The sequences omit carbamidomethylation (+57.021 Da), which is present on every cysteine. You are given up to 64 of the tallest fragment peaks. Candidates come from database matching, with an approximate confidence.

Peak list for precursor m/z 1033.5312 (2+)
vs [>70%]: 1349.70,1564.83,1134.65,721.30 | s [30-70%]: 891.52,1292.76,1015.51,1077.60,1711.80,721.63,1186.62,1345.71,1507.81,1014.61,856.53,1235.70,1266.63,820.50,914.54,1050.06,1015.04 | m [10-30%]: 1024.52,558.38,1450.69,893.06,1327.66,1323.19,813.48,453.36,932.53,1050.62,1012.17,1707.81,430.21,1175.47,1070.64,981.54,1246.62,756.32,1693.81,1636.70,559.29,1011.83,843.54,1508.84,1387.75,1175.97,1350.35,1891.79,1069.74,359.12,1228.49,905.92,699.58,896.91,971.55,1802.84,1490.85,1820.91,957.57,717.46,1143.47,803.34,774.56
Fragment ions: 430.21: y4, 558.38: y5, 717.46: b8, 721.30: y6, 756.32: b9-H2O, 774.56: b9, 813.48: b10-H2O, 820.50: y7, 856.53: y18 2+, 891.52: y8, 905.92: y19 2+, 914.54: b11-H2O, 932.53: b11, 971.55: b12-H2O, 1024.52: prec-H2O 2+, 1077.60: y10, 1134.65: y11, 1175.47: b14, 1235.70: y12, 1246.62: b15, 1292.76: y13, 1327.66: b16-H2O, 1345.71: b16, 1349.70: y14, 1450.69: y15, 1490.85: b17-H2O or y16-NH3, 1507.81: y16, 1564.83: y17, 1636.70: b18, 1693.81: y18-H2O, 1707.81: b19, 1711.80: y18, 1820.91: b20
Peptide call: ALAVFGGTGGTGGEAVYQALAR [99%]
Molecular formula: C91H144N26O29
Theoretical neutral mass: 2065.0593 Da
Precursor mass error: -5.5 ppm
Share of listed intensity explained: 63%
From protein: NAD(P)-binding domain-containing protein (AB1Y20_022164, A0AB34JHZ1)
Position in protein: 40-61
Protein's organism: Prymnesium parvum
Order taken from the database: A1-A3, G13-E14, A21-R22

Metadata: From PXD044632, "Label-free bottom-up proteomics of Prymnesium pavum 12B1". The sample was sourced from Prymnesium parvum. Sample conditions: strain: 12B1; material: lyophilized cell pellet; extract: tryptic peptides (urea/SDS lysate). Digestion of the proteins employed trypsin. For these measurements the instrument was Orbitrap Fusion and fragmentation was done by CID. Fragment tolerance: 0.5 m/z.